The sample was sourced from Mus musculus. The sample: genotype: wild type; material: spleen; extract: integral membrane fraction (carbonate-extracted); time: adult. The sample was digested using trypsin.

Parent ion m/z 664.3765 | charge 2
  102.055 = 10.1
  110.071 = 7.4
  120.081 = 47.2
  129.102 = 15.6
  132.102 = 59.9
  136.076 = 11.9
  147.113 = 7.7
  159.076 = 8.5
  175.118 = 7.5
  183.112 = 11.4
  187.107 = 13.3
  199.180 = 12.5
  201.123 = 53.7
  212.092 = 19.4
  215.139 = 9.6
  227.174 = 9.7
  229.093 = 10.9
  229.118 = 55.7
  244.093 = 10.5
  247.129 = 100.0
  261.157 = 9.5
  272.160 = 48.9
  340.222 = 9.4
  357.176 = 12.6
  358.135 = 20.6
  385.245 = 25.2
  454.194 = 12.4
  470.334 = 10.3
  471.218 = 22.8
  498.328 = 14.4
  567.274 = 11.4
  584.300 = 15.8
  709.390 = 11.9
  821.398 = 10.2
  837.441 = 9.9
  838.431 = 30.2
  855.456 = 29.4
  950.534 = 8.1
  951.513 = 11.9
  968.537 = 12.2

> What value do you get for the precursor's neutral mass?
First m/z − 1.00728, then × 2: 1326.738 Da.

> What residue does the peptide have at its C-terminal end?
It is leucine or isoleucine (L/I).

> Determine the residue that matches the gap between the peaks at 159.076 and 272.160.
The difference is 113.084, which corresponds to leucine or isoleucine (L/I), residue mass 113.084.

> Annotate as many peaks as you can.
imm E at 102.055, y(1) at 132.102, b(2) at 159.076, int. IL-CO at 199.180, int. IL at 227.174, int. NN at 229.093, y(2)-H2O at 229.118, int. NE at 244.093, y(2) at 247.129, b(3) at 272.160, int. NEL at 357.176, int. NNE at 358.135, b(4) at 385.245, a(5) at 470.334, int. LNNE at 471.218, b(5) at 498.328, b(7)-NH3 at 709.390, b(8)-H2O at 837.441, b(8)-NH3 at 838.431, b(8) at 855.456, b(9)-H2O at 950.534, b(9)-NH3 at 951.513, b(9) at 968.537

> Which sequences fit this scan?
TGILLNNELLDL
Confidence: very strong, 99%

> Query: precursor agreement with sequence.
-0.8 ppm, based on a calculated m/z of 664.3770.

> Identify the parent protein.
Glutathione hydrolase 5 proenzyme (Ggt5, Q9Z2A9), residues 421 to 432.